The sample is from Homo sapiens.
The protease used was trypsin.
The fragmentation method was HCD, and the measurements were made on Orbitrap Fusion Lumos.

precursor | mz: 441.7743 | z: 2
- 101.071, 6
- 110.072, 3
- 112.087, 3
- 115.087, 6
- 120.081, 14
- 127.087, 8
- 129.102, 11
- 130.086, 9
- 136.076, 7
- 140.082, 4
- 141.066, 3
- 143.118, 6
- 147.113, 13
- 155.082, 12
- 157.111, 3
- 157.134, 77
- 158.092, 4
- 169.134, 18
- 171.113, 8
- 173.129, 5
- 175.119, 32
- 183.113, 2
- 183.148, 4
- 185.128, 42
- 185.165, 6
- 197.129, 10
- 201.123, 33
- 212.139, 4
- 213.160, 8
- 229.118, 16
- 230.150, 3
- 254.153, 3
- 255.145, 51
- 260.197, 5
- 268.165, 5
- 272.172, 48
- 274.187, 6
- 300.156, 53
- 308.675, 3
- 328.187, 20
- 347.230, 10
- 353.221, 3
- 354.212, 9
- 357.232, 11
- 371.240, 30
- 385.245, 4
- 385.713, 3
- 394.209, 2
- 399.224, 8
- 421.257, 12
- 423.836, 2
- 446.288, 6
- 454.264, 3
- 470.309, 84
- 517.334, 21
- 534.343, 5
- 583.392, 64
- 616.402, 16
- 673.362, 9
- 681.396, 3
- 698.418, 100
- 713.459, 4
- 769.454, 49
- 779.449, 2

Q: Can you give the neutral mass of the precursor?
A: (m/z − 1.00728) × 2 = 881.534 Da.

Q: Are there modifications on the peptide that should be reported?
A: No modifications to list.

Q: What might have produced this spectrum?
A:
#1 LADIVVPR (almost certain)

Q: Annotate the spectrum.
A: y6 (698.418), y4 (470.309), a2 (157.134), y5 (583.392), b3 (300.156), y2-NH3 (255.145), y7 (769.454), y2 (272.172), b2 (185.128), internal DI-CO (201.123), y1 (175.119), y3 (371.240), internal DIV (328.187), internal VP-CO (169.134), internal DI (229.118), internal VP (197.129), y3-NH3 (354.212), internal ADIV (399.224), internal IV (213.160), internal IV-CO (185.165), y1-NH3 (158.092), y6-NH3 (681.396), imm(R-NH3) (112.087)

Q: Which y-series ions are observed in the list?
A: y1, y2, y3, y4, y5, y6 and y7.

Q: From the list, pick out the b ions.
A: b2 and b3.

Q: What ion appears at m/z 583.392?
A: At m/z 583.392 the ion is y5, which denotes the last 5 residues (IVVPR), charge 1+.